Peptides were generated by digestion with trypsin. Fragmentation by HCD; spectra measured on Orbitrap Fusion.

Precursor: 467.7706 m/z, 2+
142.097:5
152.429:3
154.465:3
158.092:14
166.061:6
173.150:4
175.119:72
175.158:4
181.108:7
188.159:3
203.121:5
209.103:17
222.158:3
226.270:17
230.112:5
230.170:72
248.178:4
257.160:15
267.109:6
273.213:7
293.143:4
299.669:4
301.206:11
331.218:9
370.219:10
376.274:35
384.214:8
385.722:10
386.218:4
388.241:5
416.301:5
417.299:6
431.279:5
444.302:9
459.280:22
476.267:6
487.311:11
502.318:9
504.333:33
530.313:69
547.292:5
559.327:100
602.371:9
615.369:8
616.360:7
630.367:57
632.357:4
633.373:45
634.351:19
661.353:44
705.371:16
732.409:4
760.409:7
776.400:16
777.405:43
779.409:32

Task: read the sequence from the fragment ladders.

The precursor has m/z 467.7706 and charge 2+, which gives a neutral mass of 933.527 Da.

y series, read from the C-terminus, starting from water plus a proton (19.018):
y1 175.119: +156.101 = R
y? 476.267: +301.148 = a gap of unknown composition
y? 547.292: +71.025 = A
Last y -> MH+ (whole peptide): 387.24 = maybe A + S, or G + T, after taking off the terminal +229.16; order not shown

With a proton (1.007) as the starting point, the b ladder from the N-terminus reads:
b1 301.206: +300.199 = A with the terminal +229.16
b2 388.241: +87.035 = S
b3 459.280: +71.039 = A
b4 530.313: +71.033 = A
b5 661.353: +131.040 = M
b6 760.409: +99.056 = V
Last b -> MH+ - H2O (whole peptide): 156.11 = R

matched_peptide = [TMT6plex]-ASAAMVR; calculated_mass = 933.527 Da.

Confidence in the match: 98%
Identified fragments: {"158.092": "y1-NH3+", "175.119": "y1+", "230.112": "int. SAA", "230.170": "cleaved tag", "257.160": "y2-NH3+", "273.213": "a1+", "301.206": "b1+", "388.241": "b2+", "431.279": "a3+", "459.280": "b3+", "476.267": "y4+", "502.318": "a4+", "530.313": "b4+", "547.292": "y5+", "661.353": "b5+", "760.409": "b6+"}